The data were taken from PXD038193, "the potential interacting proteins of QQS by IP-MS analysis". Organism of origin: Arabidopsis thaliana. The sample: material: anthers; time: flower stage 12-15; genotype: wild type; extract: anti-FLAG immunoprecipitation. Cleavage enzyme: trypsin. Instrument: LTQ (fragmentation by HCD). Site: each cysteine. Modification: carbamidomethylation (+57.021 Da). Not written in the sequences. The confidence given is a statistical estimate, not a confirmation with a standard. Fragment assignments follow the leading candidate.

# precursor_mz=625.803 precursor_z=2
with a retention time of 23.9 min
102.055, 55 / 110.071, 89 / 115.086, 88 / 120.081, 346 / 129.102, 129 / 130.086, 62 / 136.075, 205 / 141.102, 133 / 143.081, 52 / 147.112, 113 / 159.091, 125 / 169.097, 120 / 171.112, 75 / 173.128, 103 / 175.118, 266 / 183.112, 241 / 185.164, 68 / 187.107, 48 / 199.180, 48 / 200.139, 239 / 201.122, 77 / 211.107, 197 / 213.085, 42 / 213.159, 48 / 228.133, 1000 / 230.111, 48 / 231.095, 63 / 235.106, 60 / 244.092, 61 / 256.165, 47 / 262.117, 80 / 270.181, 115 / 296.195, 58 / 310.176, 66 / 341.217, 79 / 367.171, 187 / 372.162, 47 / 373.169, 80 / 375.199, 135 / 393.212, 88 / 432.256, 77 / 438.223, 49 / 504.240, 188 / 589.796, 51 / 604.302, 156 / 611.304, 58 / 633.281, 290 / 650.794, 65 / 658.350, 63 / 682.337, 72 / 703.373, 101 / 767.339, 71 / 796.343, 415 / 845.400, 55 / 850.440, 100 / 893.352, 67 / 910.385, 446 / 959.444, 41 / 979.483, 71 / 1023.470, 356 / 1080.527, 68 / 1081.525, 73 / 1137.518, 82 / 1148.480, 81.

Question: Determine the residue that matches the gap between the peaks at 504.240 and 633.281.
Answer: It works out to 129.041, which fits glutamate (E) (residue mass 129.043).

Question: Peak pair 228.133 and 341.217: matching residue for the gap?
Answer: A difference of 113.084 is observed; it matches leucine or isoleucine (L/I), residue mass 113.084.

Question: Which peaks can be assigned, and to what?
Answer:
mz,ion
102.055,imm. E
136.075,imm. Y
175.118,y1
200.139,a2
211.107,b2-NH3
228.133,b2
341.217,b3
375.199,y3
504.240,y4
633.281,y5
796.343,y6
893.352,y7-NH3
910.385,y7
1023.470,y8
1137.518,y9

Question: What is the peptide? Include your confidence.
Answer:
1. LNLNYEEAER (0.99)

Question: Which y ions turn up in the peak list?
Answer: y1, y3, y4, y5, y6, y7, y8 and y9.